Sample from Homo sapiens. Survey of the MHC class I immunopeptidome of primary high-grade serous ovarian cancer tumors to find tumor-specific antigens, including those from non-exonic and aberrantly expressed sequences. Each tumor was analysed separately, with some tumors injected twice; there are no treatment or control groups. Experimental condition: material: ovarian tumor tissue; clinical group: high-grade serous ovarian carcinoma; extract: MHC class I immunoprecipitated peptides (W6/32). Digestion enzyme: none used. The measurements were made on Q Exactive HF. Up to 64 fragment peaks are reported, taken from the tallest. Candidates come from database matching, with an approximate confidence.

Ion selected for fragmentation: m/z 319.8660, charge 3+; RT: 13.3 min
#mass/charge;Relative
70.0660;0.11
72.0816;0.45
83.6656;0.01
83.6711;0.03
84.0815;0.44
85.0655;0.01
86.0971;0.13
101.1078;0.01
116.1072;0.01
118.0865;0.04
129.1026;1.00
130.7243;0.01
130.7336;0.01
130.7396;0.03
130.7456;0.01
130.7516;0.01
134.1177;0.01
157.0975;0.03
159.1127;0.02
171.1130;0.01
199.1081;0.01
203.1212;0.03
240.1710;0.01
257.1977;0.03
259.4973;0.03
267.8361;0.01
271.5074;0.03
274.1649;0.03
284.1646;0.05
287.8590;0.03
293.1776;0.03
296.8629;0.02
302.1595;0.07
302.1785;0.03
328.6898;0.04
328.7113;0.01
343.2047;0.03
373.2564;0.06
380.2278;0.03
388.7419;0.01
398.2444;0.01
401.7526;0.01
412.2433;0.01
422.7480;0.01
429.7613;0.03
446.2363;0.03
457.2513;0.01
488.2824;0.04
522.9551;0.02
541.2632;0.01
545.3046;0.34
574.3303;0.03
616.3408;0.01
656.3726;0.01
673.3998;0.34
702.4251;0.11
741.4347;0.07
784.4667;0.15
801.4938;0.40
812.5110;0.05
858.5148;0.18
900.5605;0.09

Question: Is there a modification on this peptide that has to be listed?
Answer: No, none.

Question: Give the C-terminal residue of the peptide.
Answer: V, valine.

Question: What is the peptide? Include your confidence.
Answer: GVKKGDRVV (prob. 99%)

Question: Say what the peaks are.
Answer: 118.0865 -> y1, 373.2564 -> y3, 488.2824 -> y4, 545.3046 -> y5, 673.3998 -> y6, 801.4938 -> y7, 267.8361 -> y7 3+, 900.5605 -> y8, 157.0975 -> b2, 741.4347 -> b7, 656.3726 -> y6-NH3, 328.6898 -> y6-NH3 2+, 784.4667 -> y7-NH3, 284.1646 -> b6-H2O 2+, 412.2433 -> b8-NH3 2+, 129.1026 -> a2, 257.1977 -> a3, 457.2513 -> int. KGDR, 72.0816 -> immonium V, 84.0815 -> immonium K-NH3, 101.1078 -> immonium K